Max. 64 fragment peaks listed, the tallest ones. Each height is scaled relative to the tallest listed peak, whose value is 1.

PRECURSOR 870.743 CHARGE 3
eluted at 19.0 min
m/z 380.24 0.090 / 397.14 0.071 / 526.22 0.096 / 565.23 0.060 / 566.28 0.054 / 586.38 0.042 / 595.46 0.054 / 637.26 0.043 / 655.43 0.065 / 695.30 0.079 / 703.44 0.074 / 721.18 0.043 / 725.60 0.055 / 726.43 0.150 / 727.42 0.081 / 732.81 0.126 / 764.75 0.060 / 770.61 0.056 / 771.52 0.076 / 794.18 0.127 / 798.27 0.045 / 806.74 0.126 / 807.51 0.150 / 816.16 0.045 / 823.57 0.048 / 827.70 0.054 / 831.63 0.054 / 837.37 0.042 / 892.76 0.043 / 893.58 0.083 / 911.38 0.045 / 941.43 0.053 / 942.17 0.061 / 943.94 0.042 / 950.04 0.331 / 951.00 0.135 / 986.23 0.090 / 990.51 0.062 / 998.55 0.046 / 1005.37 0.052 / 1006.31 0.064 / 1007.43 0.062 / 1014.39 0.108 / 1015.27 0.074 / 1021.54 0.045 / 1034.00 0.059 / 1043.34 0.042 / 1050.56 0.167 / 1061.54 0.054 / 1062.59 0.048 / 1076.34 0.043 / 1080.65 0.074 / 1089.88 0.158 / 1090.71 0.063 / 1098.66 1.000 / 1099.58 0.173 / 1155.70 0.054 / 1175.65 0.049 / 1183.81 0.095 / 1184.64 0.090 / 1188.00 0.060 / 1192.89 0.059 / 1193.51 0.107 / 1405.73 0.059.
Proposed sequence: EGNNPAENGDAK[Label:13C(6)15N(2)]TDQAQK[Label:13C(6)15N(2)]AEGAGDAK[Label:13C(6)15N(2)]
Estimated confidence: confident
Mods: a heavy SILAC label on K12, a heavy SILAC label on K18 and a heavy SILAC label on K26 | Elemental formula: C84[13C]18H164N28[15N]6O45 | Theoretical neutral mass: 2609.2016 Da | Explained intensity: 49% | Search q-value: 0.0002 | From protein: Non-histone chromosomal protein HMG-17 (HMGN2, P05204) | Protein positions: 65-90 | Residues the ladder does not order: E1-N3, P5-A6, N8-D10, T13-Q15, Q17-K18, G21-D24, A25-K26
Fragment annotation: y(22)++ at 1098.66; y(19)++ at 950.04; y(22)-H2O++ or y(22)-NH3++ at 1089.88; y(8) at 726.43; y(16)++ at 806.74; y(20)++ at 1014.39; b(24)++ at 1193.51; y(6) at 526.22; y(4)-H2O at 380.24; y(8) isotope at 727.42; y(15)++ at 771.52; y(14)++ at 703.44; b(4)-H2O at 397.14; y(7) at 655.43; y(10) at 990.51; b(6)-H2O at 565.23; y(14) at 1405.73; y(23)++ at 1155.70; y(11) at 1061.54; b(10) at 998.55; y(7)-H2O at 637.26

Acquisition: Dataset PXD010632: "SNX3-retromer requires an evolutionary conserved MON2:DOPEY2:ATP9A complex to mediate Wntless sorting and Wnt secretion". Derived from Homo sapiens. The study identifies interaction partners of the retromer-associated sorting nexin SNX3 in human cells to understand how SNX3-retromer sorts the Wnt chaperone Wntless. GFP, GFP-SNX3 and GFP-SNX12 expressing RPE-1 cells were SILAC-labelled, immunoisolated with GFP traps, pooled and analysed together in one multiplexed LC-MS/MS dataset. Sample conditions: strain: RPE-1; material: cell lysate; extract: GFP nanotrap immunoprecipitation; silac channels: GFP (light), GFP-SNX3 (medium), GFP-SNX12 (heavy). Enzyme used for proteolysis: trypsin. Setup: LTQ Orbitrap Velos, CID. Fragment masses are of low resolution, good to about 0.5 m/z.